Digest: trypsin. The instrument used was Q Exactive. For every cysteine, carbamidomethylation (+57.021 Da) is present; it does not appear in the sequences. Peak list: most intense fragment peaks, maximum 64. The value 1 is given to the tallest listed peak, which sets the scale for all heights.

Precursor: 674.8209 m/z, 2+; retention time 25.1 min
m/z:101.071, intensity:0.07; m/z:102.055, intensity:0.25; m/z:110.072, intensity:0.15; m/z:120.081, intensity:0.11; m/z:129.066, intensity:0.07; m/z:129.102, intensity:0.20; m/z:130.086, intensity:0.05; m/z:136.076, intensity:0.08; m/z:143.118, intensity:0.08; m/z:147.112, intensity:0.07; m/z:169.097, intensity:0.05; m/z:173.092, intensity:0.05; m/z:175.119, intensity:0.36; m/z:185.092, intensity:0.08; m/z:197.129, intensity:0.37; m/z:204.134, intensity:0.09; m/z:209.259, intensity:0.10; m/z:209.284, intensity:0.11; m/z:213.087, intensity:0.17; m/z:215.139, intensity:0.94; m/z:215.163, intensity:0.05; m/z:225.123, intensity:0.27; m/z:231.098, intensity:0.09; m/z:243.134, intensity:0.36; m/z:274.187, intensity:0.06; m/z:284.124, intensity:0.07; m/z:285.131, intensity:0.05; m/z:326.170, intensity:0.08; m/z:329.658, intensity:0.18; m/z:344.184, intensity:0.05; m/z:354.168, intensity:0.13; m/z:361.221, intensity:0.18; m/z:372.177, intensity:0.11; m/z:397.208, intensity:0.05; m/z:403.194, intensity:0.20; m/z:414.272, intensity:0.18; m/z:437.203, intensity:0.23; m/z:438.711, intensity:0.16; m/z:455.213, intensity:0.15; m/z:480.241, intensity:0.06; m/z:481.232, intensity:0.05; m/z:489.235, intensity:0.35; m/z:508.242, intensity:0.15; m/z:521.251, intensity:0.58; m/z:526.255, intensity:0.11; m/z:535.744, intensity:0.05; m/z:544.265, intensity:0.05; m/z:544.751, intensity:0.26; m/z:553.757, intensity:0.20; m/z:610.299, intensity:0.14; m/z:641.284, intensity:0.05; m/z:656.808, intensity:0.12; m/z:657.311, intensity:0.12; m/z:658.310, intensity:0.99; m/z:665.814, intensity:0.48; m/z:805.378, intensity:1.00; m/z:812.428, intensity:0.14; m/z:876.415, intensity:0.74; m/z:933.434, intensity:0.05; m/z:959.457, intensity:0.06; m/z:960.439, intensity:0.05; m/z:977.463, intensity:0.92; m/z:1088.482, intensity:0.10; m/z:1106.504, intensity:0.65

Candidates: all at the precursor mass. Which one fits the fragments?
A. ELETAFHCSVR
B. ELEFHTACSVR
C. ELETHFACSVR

Answer: A

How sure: very strong
Interpreted peaks: 102.055: a1, 110.072: imm(H), 120.081: imm(F), 173.092: internal TA, 175.119: y1, 213.087: internal ET-H2O, 215.139: a2, 225.123: b2-H2O, 231.098: internal ET, 243.134: b2, 274.187: y2, 329.658: y5^2+, 344.184: a3, 354.168: b3-H2O, 361.221: y3, 372.177: b3, 403.194: y6^2+, 438.711: y7^2+, 455.213: b4-H2O, 489.235: y8^2+, 521.251: y4, 526.255: b5-H2O, 544.265: b5, 544.751: y9-H2O^2+, 553.757: y9^2+, 610.299: y10^2+, 641.284: y5-NH3, 658.310: y5, 665.814: prec-H2O^2+, 805.378: y6, 876.415: y7, 959.457: y8-H2O, 960.439: y8-NH3, 977.463: y8, 1106.504: y9